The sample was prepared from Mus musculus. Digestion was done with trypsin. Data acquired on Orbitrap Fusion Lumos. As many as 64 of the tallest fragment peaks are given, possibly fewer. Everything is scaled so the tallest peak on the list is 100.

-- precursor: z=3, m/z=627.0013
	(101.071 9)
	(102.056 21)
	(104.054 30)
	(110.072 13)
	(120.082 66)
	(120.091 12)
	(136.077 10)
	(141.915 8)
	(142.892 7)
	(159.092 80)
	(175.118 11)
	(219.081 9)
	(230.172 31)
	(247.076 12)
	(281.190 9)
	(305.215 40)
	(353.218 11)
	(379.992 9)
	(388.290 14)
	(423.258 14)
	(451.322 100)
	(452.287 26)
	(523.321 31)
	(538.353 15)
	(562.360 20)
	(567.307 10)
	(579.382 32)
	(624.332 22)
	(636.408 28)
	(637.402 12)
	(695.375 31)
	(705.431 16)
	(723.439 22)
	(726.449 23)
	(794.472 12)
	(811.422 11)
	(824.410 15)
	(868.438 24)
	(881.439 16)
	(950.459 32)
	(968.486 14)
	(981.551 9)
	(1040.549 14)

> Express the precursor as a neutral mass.
Neutral mass = 3 × (m/z − 1.00728) = 1877.982 Da.

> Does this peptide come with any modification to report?
Yes; a TMTpro tag on the N-terminus and a TMTpro tag on K11.

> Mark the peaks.
Imm-Q at 101.071, Imm-E at 102.056, Imm-M at 104.054, Imm-F at 120.082, MD-CO internal at 219.081, MD internal at 247.076, cleaved tag at 305.215, y1 at 451.322, b1 at 452.287, b2 at 523.321, y2-NH3 at 562.360, y2 at 579.382, b3 at 636.408, b4-H2O at 705.431, b4 at 723.439, b5 at 794.472, b7 at 1040.549

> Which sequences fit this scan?
[TMTpro]-FALSAMDMEQK[TMTpro]
Certainty: 90%

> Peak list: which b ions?
b1, b2, b3, b4, b5 and b7.

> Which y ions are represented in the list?
y1 and y2.

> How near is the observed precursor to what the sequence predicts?
The computed m/z is 627.0032; the error is therefore -3.0 ppm.